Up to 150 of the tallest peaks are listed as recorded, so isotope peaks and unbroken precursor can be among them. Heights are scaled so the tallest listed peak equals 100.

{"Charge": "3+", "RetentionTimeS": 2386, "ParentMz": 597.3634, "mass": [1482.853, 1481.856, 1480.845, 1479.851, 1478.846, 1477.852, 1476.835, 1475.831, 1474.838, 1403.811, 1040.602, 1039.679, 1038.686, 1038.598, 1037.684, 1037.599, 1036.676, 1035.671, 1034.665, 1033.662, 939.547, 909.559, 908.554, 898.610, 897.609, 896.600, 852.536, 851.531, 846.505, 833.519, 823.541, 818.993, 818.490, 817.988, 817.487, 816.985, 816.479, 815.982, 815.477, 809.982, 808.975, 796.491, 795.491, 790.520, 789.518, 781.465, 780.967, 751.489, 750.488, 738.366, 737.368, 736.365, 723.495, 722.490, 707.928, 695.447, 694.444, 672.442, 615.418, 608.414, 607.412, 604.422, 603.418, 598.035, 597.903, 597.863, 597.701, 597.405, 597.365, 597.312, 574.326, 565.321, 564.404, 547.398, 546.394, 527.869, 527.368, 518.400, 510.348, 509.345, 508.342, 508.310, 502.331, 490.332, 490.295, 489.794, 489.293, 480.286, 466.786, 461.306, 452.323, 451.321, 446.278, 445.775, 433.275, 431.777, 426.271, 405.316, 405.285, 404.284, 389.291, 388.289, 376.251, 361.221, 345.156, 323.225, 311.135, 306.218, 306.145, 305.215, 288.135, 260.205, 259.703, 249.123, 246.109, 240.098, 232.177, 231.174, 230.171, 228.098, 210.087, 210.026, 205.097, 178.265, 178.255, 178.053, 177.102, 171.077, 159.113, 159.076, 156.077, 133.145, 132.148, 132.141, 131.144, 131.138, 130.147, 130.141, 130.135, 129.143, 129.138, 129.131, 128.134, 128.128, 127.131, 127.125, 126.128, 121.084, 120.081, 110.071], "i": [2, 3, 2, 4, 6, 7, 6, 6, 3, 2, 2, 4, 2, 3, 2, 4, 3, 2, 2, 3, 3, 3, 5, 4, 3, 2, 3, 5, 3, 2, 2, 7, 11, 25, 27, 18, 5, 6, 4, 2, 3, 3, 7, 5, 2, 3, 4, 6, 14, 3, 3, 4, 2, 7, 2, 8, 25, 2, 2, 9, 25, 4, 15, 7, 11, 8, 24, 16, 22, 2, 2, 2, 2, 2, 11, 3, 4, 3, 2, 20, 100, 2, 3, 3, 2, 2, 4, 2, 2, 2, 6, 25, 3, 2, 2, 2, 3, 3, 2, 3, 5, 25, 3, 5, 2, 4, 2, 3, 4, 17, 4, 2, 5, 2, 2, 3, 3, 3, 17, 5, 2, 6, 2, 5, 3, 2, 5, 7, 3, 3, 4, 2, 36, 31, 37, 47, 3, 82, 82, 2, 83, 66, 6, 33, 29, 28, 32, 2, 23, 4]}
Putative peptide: K[+304.2071]LGFTGSTSVGK[+304.2071] (0.95)
Mods: a TMTpro tag on K1 and a TMTpro tag on K12; Monoisotopic mass: 1789.0595 Da; Matched intensity: 73%; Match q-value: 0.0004; Source protein: Mitochondrial 10-formyltetrahydrofolate dehydrogenase (Aldh1l2, Q8K009); Location: 666-677; Taxon: Mus musculus; Order not shown by the fragments: K1-L2
Matched peaks:
120.081 → F immonium
121.084 → F immonium isotope
126.128 → reporter ion
127.125 → reporter ion
127.131 → reporter ion
128.128 → reporter ion
128.134 → reporter ion
129.131 → reporter ion
129.138 → reporter ion
129.143 → reporter ion
130.135 → reporter ion
130.141 → reporter ion
130.147 → reporter ion
131.138 → reporter ion
131.144 → reporter ion
132.141 → reporter ion
132.148 → reporter ion
133.145 → reporter ion
159.076 → internal TG
177.102 → internal GF-CO
205.097 → internal GF
228.098 → internal TGS-H2O
246.109 → internal TGS
249.123 → internal FT
288.135 → internal GFT-H2O
305.215 → intact tag
306.145 → internal GFT
306.218 → intact tag isotope
405.316 → a1
426.271 → b5++
445.775 → b6-H2O++
451.321 → y1
452.323 → y1 isotope
489.293 → b7-H2O++
489.794 → b7-H2O++ isotope
490.295 → b7-H2O++ 2nd isotope
490.332 → y2-H2O
508.342 → y2
509.345 → y2 isotope
510.348 → y2 2nd isotope
518.400 → a2
546.394 → b2
547.398 → b2 isotope
597.365 → prec+++
597.701 → prec+++ isotope
598.035 → prec+++ 2nd isotope
603.418 → b3
604.422 → b3 isotope
607.412 → y3
608.414 → y3 isotope
694.444 → y4
695.447 → y4 isotope
722.490 → a4
723.495 → a4 isotope
750.488 → b4
751.489 → b4 isotope
795.491 → y5
796.491 → y5 isotope
823.541 → a5
833.519 → b5-H2O
851.531 → b5
852.536 → b5 isotope
908.554 → b6
909.559 → b6 isotope
939.547 → y7
1040.602 → y8

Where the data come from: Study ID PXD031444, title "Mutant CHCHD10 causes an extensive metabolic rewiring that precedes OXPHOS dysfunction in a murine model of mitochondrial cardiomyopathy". Sample: Mus musculus. Protease used: trypsin. Instrument and fragmentation method: Orbitrap Fusion Lumos, HCD.